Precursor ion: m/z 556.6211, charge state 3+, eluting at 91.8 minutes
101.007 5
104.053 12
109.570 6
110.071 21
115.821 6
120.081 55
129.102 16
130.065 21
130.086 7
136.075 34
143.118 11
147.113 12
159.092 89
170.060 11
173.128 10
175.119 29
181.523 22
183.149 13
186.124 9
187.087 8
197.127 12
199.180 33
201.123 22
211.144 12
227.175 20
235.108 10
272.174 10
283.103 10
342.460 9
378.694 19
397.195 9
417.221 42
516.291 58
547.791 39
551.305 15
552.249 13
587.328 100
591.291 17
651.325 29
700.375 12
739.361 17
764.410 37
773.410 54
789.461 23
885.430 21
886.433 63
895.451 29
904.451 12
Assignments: 175.119 = y1 | 417.221 = y3 | 516.291 = y4 | 587.328 = y5 | 773.410 = y6 | 904.451 = y7 | 552.249 = b4 | 651.325 = b5 | 764.410 = b6 | 895.451 = b7 | 378.694 = y6-NH3++ | 272.174 = a2 | 104.053 = immonium M | 110.071 = immonium H | 159.092 = immonium W
Peptide candidates: {"WLHDVLMWAVNQR": 0.99}
Modified residues: none
Matched intensity: 48%
Cleavages seen: 8 of 12
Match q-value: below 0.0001
Taxon: Toxoplasma gondii
Order not shown by the fragments: W1-D4, N11-Q12

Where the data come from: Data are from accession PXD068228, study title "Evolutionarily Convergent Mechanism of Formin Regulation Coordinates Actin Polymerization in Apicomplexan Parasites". The sample was prepared from Toxoplasma gondii ME49. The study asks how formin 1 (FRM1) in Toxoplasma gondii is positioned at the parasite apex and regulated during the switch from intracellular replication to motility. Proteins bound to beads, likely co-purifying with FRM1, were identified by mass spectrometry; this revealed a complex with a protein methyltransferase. Bead-bound proteins boiled in reducing buffer, partly separated on 12% Bis-Tris gel, Coomassie-stained, excised, reduced, alkylated, trypsin-digested in gel; 2 h C18 nanoLC on Orbitrap Eclipse, data-dependent HCD MS2. Digestion protease: trypsin. The peptides were measured on Orbitrap Eclipse.